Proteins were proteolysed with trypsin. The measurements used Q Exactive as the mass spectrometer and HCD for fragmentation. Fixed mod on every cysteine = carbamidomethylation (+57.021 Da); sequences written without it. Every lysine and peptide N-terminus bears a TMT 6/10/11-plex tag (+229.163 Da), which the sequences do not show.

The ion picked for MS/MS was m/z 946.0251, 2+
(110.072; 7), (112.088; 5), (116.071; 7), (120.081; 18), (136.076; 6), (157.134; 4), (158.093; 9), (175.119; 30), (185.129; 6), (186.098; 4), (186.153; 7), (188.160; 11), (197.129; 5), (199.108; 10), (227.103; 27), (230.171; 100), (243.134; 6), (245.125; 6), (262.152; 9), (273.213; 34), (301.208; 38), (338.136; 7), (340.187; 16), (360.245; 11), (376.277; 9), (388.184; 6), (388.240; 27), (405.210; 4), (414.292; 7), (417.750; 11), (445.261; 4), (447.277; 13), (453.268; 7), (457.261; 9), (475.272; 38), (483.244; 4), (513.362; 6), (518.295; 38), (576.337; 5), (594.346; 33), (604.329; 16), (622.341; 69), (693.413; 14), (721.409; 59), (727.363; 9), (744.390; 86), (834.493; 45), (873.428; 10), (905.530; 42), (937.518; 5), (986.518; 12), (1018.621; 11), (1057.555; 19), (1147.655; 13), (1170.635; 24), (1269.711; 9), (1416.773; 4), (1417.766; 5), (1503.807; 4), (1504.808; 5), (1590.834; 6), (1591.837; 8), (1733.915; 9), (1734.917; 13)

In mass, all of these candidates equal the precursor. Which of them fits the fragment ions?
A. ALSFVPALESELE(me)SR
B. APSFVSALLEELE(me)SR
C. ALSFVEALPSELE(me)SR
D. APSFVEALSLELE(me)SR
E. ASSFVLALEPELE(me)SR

Choice E, ASSFVLALEPELE(me)SR. Matched fragment ions of the b and y series: 8 for A, 6 for B, 8 for C, 6 for D and 22 for E.

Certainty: fairly confident, 90%
Fragment ions: y1 (175.119) | y2 (262.152) | y3 (405.210) | y4 (518.295) | y6 (744.390) | y7 (873.428) | y8 (986.518) | y9 (1057.555) | y10 (1170.635) | y11 (1269.711) | y12 (1416.773) | y13 (1503.807) | y14 (1590.834) | b1 (301.208) | b2 (388.240) | b3 (475.272) | b4 (622.341) | b5 (721.409) | b6 (834.493) | b7 (905.530) | b8 (1018.621) | b9 (1147.655) | y1-NH3 (158.093) | y2-NH3 (245.125) | y3-NH3 (388.184) | y6-NH3 (727.363) | b3-H2O (457.261) | b4-H2O (604.329) | a1 (273.213) | a2 (360.245) | a3 (447.277) | a4 (594.346) | a5 (693.413) | prec-NH3^2 (937.518) | LA-CO internal (157.134) | LA internal (185.129) | EP-CO internal (199.108) | EP internal (227.103) | LE internal (243.134) | LEP internal (340.187) | PELE(me) internal (483.244) | imm. R-NH3 (112.088) | imm. F (120.081) | tag ion (230.171) | y12 isotope (1417.766) | y13 isotope (1504.808) | y14 isotope (1591.837)